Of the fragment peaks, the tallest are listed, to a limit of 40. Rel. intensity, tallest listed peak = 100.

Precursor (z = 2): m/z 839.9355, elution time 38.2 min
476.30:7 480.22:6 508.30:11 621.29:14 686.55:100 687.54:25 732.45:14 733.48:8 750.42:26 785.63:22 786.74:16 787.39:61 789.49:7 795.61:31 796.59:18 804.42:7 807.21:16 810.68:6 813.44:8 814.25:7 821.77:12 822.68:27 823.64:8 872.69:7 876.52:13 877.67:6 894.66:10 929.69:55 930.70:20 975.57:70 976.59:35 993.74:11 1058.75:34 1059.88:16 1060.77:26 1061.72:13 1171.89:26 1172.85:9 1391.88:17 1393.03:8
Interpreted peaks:
- 476.30: y4
- 686.55: y6 +PL
- 785.63: y7 +V
- 872.69: y8 +S
- 929.69: y9 +G
- 1058.75: y10 +E
- 1171.89: y11 +L
- 1391.88: y13 +GY
- 508.30: b4
- 621.29: b5 +L
- 750.42: b6 +E
- 732.45: b6-H2O
- 789.49: b7-H2O
- 876.52: b8-H2O
- 975.57: b9-H2O
- 480.22: a4
- 687.54: y6 13C
- 733.48: b6-H2O 13C
- 877.67: b8-H2O 13C
- 930.70: y9 13C
- 976.59: b9-H2O 13C
- 1059.88: y10 13C
- 1172.85: y11 13C
- 1393.03: y13 13C
Interpretation: [+57.0215]-TEGYLEGSVPLSTLR [0.55] or TE[+57.0215]GYLEGSVPLSTLR [0.15]
Observed mass: 1677.856 Da

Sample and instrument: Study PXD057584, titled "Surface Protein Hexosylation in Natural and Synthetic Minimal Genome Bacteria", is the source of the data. Species listed for the study: Mycoplasmoides genitalium G37 and Mycoplasma mycoides subsp. capri str. GM12. Sample conditions: strain: JCVI-Syn3A; material: membrane-enriched cell fraction; genotype: synthetic minimal genome; medium: SP4 medium with 3 mg/mL maltose; time: stationary phase; extract: trypsin/Lys-C digest, C18 cleanup. Proteins were proteolysed with trypsin. Measurements were performed with LTQ Orbitrap Velos Pro as the instrument. Fragment tolerance: 0.5 m/z.